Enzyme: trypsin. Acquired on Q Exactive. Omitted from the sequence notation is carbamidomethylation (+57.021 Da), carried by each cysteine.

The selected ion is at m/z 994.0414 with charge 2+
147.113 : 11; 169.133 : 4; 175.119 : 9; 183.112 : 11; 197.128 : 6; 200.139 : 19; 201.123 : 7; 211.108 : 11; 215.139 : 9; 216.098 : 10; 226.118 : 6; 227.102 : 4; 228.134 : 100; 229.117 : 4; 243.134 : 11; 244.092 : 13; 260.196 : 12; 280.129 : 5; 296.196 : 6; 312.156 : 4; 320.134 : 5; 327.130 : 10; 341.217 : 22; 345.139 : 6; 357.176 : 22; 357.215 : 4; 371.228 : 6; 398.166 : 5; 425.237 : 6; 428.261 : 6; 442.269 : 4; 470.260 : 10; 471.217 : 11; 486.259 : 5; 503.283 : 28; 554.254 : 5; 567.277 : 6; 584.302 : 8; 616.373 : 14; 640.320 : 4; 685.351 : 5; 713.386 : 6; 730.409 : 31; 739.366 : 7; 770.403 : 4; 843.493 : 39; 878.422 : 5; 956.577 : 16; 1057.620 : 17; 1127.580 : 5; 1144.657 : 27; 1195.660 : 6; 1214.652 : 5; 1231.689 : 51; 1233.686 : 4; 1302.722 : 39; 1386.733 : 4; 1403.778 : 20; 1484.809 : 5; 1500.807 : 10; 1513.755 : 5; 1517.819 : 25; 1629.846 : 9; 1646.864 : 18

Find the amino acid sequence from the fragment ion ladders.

Precursor (2+) at m/z 994.0414: neutral mass 1986.068 Da.

With water plus a proton (19.018) as the starting point, the y ladder from the C-terminus reads:
y1 147.113: +128.095 = K
y2 260.196: +113.083 = L/I
y4 503.283: +243.087 = maybe D + Q, or E + N, or G + W; order not shown
y5 616.373: +113.090 = L/I
y6 730.409: +114.036 = N
y7 843.493: +113.084 = L/I
y8 956.577: +113.084 = L/I
y9 1057.620: +101.043 = T
y10 1144.657: +87.037 = S
y11 1231.689: +87.032 = S
y12 1302.722: +71.033 = A
y13 1403.778: +101.056 = T
y14 1517.819: +114.041 = N
y15 1646.864: +129.045 = E
Subtract the last y ion from the whole peptide (MH+): 340.21 = a stretch that the mass alone does not identify

b series, read from the N-terminus, beginning at a proton (1.007):
b2 228.134: +227.127 = maybe A + R, or L/I + N, or Q + V; order not shown
b3 341.217: +113.083 = L/I
b4 470.260: +129.043 = E
b5 584.302: +114.042 = N
b6 685.351: +101.049 = T
b ion 1484.809: +799.458 = a stretch that the mass alone does not identify

Together the steps give [227.127]LENTASSTLLNL[243.087]LK, with each open stretch written as its mass. L = Leu or Ile.

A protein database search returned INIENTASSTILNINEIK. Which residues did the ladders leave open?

- IN: calculated 227.127, observed 227.127
- NE: calculated 243.086, observed 243.087
Total: 1986.063 Da calculated, 1986.068 Da from the precursor.

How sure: confident, 99%
Labelled peaks: 147.113 y1 | 197.128 int(TI-H2O) | 200.139 a2 | 211.108 b2-NH3 | 215.139 int(TI) | 216.098 int(NT) | 228.134 b2 | 243.134 int(IE) | 244.092 int(EN) | 260.196 y2 | 327.130 int(ENT-H2O) | 341.217 b3 | 345.139 int(ENT) | 357.176 int(NIE) | 371.228 y3-H2O | 442.269 a4 | 470.260 b4 | 471.217 int(NIEN) | 486.259 y4-NH3 | 503.283 y4 | 567.277 b5-NH3 | 584.302 b5 | 616.373 y5 | 685.351 b6 | 713.386 y6-NH3 | 730.409 y6 | 739.366 b7-NH3 | 843.493 y7 | 956.577 y8 | 1057.620 y9 | 1144.657 y10 | 1214.652 y11-NH3 | 1231.689 y11 | 1302.722 y12 | 1386.733 y13-NH3 | 1403.778 y13 | 1484.809 b14 | 1500.807 y14-NH3 | 1517.819 y14 | 1629.846 y15-NH3 | 1646.864 y15